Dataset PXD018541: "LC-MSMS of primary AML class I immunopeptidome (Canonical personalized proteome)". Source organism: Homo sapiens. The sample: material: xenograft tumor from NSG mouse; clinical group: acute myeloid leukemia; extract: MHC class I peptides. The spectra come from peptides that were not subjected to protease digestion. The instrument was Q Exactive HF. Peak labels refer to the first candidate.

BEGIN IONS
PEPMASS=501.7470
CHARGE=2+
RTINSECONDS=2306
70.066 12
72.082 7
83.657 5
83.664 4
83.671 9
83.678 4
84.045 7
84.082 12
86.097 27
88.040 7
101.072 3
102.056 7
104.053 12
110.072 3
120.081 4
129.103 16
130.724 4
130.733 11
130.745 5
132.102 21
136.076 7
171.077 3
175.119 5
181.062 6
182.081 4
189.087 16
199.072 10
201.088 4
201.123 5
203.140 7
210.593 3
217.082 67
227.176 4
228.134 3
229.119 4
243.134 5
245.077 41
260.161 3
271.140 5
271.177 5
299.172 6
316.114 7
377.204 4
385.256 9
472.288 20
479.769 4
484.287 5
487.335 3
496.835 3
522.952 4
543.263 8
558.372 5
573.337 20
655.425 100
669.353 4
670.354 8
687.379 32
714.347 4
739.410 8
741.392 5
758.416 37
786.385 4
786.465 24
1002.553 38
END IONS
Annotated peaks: {"a2+": 217.082, "b2+": 245.077, "y7+": 758.416, "y6+": 687.379, "imm. L/I": 86.097, "y1+": 132.102, "y5+": 573.337, "y4+": 472.288, "int. TS": 189.087, "imm. P": 70.066, "y3+": 385.256, "y6-NH3+": 670.354, "imm. E-H2O": 84.045, "b3+": 316.114, "imm. E": 102.056, "a1+": 88.040, "y7-NH3+": 741.392, "y2-NH3+": 271.177, "int. EA": 201.088, "y4-NH3++": 228.134, "int. TS-H2O": 171.077}
Candidate sequences:
- DEANTSPRL, 0.99
Molecular formula: C40H67N13O17 | Precursor mass error: +1.7 ppm | Cleavages seen: 6 of 8 | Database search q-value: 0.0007 | Protein's organism: Homo sapiens | Neutral mass: 1001.479 Da | Residues whose order the peaks leave open: D1-E2, P7-R8
Probably co-isolated: SEMPAAKRL [z=2] - y4+ 487.335, y5+ 558.372, y6+ 655.425, y7+ 786.465